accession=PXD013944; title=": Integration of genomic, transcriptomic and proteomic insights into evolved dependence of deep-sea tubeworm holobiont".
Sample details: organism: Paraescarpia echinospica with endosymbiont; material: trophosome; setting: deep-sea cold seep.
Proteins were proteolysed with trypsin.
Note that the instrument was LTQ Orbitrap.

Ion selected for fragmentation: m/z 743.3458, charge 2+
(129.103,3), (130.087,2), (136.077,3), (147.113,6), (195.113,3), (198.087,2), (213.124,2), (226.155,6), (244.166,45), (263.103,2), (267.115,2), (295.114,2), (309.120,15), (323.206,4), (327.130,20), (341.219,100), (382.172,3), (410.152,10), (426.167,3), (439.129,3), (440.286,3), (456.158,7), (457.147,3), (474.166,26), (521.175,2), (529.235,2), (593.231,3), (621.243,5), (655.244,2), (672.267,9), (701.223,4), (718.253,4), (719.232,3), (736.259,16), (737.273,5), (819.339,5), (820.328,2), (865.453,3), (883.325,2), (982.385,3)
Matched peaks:
* 147.113 = y_1
* 244.166 = y_2
* 341.219 = y_3
* 440.286 = y_4
* 865.453 = y_7
* 327.130 = b_3
* 474.166 = b_4
* 621.243 = b_5
* 736.259 = b_6
* 883.325 = b_7
* 129.103 = y_1-H2O
* 130.087 = y_1-NH3
* 226.155 = y_2-H2O
* 323.206 = y_3-H2O
* 309.120 = b_3-H2O
* 456.158 = b_4-H2O
* 672.267 = b_6-CH4SO
* 718.253 = b_6-H2O
* 719.232 = b_6-NH3
* 195.113 = internal PP
* 263.103 = internal FD
* 426.167 = internal DFY
* 136.077 = immonium Y
What it could be:
* (pyro)-QSQM(ox)FDFYVPPK | high
PTMs: cyclisation to pyroglutamate on the N-terminus and oxidation on M4; Calculated monoisotopic mass: 1484.6646 Da; Error: +8.4 ppm; Intensity explained: 84%; Bond coverage: 9 of 11; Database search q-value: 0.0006; Neutral mass: 1484.677 Da